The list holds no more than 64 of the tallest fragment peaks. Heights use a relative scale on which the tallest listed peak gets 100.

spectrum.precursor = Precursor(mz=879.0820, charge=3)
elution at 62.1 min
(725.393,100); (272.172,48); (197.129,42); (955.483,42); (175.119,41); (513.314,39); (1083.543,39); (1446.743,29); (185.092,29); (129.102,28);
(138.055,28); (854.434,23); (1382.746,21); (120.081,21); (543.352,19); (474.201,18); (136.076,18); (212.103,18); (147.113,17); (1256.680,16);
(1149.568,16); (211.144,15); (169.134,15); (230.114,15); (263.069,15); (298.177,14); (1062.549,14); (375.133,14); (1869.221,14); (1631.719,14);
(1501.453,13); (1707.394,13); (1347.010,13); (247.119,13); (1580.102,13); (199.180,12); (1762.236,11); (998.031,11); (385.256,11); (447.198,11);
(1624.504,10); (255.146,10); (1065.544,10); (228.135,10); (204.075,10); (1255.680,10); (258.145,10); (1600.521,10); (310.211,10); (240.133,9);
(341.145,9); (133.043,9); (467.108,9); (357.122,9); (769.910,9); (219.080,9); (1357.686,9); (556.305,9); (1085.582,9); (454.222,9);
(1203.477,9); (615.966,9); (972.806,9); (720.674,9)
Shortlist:
1. AM[Oxidation]SSVGIQTISDC[Carbamidomethyl]SVQTEPDQLPR [0.90]
PTMs: oxidation on M2 and carbamidomethylation on C13 | Elemental formula: C107H179N31O42S2 | Theoretical neutral mass: 2634.2265 Da | Bonds covered: 10 of 23 | Protein: Protein bassoon (BSN, Q9UPA5) | Neutral mass: 2634.224 Da | Order taken from the database: A1-M2, S3-I10, S11-V15, P19-D20
Assignments:
- y1, 175.119
- y2, 272.172
- y3, 385.256
- y4, 513.314
- y6, 725.393
- y7, 854.434
- y8, 955.483
- y9, 1083.543
- y14, 1631.719
- b2, 219.080
- y2-17, 255.146
- b4-18, 375.133
- b5-18, 474.201
- internal-PDQ, 341.145
- immonium C(cam), 133.043

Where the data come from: This one is from Homo sapiens. Experimental condition: clinical group: histologically normal; time: adult; material: frontal cortex; extract: SDS-PAGE gel protein fractionation; method: gel fractionation, LTQ Orbitrap Elite; fraction: 03. Proteins were subjected to digestion with trypsin. Fragmented using HCD.